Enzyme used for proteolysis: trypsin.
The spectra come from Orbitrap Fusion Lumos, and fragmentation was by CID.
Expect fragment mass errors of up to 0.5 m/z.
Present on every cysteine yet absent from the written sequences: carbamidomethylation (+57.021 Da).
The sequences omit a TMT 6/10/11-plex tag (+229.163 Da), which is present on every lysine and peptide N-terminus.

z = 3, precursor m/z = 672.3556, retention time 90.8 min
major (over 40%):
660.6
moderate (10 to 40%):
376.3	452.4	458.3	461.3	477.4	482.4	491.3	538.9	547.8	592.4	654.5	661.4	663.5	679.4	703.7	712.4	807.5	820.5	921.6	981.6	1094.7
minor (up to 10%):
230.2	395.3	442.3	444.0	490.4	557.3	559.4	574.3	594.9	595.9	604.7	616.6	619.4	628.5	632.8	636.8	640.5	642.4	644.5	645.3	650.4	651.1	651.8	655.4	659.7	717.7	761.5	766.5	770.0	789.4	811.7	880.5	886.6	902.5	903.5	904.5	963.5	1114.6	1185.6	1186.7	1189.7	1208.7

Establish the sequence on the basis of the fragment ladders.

A neutral mass of 2014.045 Da follows from the precursor at m/z 672.3556 with charge 3+.

Reading the y ions from the C-terminus, with water plus a proton (19.018) as the start:
y1 376.3: +357.3 = K(+229.16)
y2 477.4: +101.1 = T
y3 592.4: +115.0 = D
y4 679.4: +87.0 = S
y5 807.5: +128.1 = Q
y6 921.6: +114.1 = N
Delta mass, final y ion to intact peptide (MH+): 1093.5 = a gap, left open

Take a proton (1.007) as the start and read the b series from the N-terminus:
b? 619.4: +618.4 = a gap, left open
b? 766.5: +147.1 = maybe F, or M(+15.99)
b? 880.5: +114.0 = N
b? 981.6: +101.1 = T
b? 1094.7: +113.1 = L/I
b? 1208.7: +114.0 = N

The steps fix <gap 618.4><gap 147.1>NTLNQSDTK, where a mass stands for residues that they leave open. L stands for leucine or isoleucine, which have the same mass.

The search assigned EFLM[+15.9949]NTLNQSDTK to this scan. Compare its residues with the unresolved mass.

The gap of 618.4 is [+229.1629]-EFL, calculated 618.358.
The gap of 147.1 is M[+15.9949], calculated 147.035.
The whole peptide comes to 2014.045 Da, against 2014.045 measured.

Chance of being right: 99%
Peak labels:
  376.3 y1
  452.4 y6-H2O^2
  461.3 y6^2
  477.4 y2
  482.4 b6-H2O^2
  491.3 b6^2
  538.9 b7-H2O^2
  547.8 b7^2
  559.4 y8-H2O^2
  574.3 y3-H2O
  592.4 y3
  604.7 b8^2
  619.4 b3
  679.4 y4
  703.7 b10-H2O^2
  712.4 b10^2
  766.5 b4
  770.0 b11^2
  807.5 y5
  880.5 b5
  904.5 y6-NH3
  921.6 y6
  963.5 b6-H2O
  981.6 b6
  1094.7 b7
  1208.7 b8